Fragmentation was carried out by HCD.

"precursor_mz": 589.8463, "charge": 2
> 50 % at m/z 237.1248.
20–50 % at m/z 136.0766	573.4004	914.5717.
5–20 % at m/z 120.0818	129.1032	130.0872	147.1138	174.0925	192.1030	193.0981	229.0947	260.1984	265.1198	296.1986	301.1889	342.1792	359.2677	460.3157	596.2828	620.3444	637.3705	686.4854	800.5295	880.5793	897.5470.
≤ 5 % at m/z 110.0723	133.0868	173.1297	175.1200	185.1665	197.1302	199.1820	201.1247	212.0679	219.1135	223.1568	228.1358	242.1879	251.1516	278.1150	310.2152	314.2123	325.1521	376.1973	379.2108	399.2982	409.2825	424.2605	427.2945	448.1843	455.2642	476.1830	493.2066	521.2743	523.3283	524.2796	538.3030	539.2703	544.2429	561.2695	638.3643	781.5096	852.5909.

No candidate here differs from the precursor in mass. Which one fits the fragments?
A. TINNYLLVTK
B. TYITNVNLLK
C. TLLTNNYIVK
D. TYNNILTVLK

Best fit: D
Per candidate, the matched b and y ions number 3 for A, 4 for B, 2 for C and 10 for D.

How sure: confident, 99%
Ions assigned: {"y1-H2O": 129.1032, "y1-NH3": 130.0872, "imm. Y": 136.0766, "y1": 147.1138, "internal TV-CO": 173.1297, "internal TV": 201.1247, "internal NI": 228.1358, "internal NN": 229.0947, "a2": 237.1248, "y2-H2O": 242.1879, "y2": 260.1984, "b2": 265.1198, "internal YN": 278.1150, "internal NNI": 342.1792, "y3": 359.2677, "internal ILTV": 427.2945, "internal NNIL": 455.2642, "y4": 460.3157, "b4-NH3": 476.1830, "b4": 493.2066, "y5": 573.4004, "y6": 686.4854, "y7": 800.5295, "y8-NH3": 897.5470, "y8": 914.5717}